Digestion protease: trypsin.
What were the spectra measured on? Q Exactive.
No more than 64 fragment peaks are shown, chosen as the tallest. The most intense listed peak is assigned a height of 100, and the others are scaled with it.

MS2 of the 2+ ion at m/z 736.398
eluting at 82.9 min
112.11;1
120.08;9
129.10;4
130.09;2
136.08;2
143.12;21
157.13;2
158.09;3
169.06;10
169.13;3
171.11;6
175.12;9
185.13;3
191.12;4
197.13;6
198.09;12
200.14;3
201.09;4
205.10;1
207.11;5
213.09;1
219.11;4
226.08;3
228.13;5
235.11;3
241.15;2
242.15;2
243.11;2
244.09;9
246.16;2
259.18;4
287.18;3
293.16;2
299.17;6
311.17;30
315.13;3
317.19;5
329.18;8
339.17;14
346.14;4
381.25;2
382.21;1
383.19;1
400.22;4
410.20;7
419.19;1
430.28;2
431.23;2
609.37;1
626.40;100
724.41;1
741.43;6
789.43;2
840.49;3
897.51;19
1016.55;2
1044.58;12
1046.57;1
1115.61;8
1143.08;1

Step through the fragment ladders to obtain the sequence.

With a charge of 2+, the precursor at m/z 736.398 amounts to 1470.781 Da as a neutral molecule.

y series (read from the C-terminus; start 19.018, water plus a proton):
y1 175.12: +156.10 = R
y2 246.16: +71.04 = A
y3 317.19: +71.03 = A
y4 430.28: +113.09 = L/I
y6 626.40: +196.12 = tentatively P + V, order unknown
y7 741.43: +115.03 = D
y8 840.49: +99.06 = V
y9 897.51: +57.02 = G
y10 1044.58: +147.07 = F
y11 1115.61: +71.03 = A
Beyond the last y ion, up to the whole peptide (MH+): 356.18 = a stretch of undetermined residues

Sequence with mass gaps: (356.18 Da)AFGVD(196.12 Da)LAAR. I and L are not distinguished.

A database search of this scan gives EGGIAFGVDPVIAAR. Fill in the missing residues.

- EGGI: calculated 356.170, observed 356.18
- PV: calculated 196.121, observed 196.12
Total: 1470.783 Da calculated, 1470.781 Da from the precursor.

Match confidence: high, 99%
What each peak is: 175.12 is y1 | 246.16 is y2 | 317.19 is y3 | 430.28 is y4 | 626.40 is y6 | 741.43 is y7 | 840.49 is y8 | 897.51 is y9 | 1044.58 is y10 | 1115.61 is y11 | 244.09 is b3 | 158.09 is y1-17 | 609.37 is y6-17 | 724.41 is y7-17 | 169.06 is b2-18 | 226.08 is b3-18 | 339.17 is b4-18 | 410.20 is b5-18 | 143.12 is int(GI-28) | 157.13 is int(IA-28) | 169.13 is int(PV-28) | 171.11 is int(GI) | 185.13 is int(IA) | 191.12 is int(AF-28) | 197.13 is int(PV) | 205.10 is int(FG) | 213.09 is int(DP) | 219.11 is int(AF) | 228.13 is int(GGI) | 242.15 is int(GIA) | 299.17 is int(GGIA) | 381.25 is int(PVIA) | 419.19 is int(FGVD) | 120.08 is imm F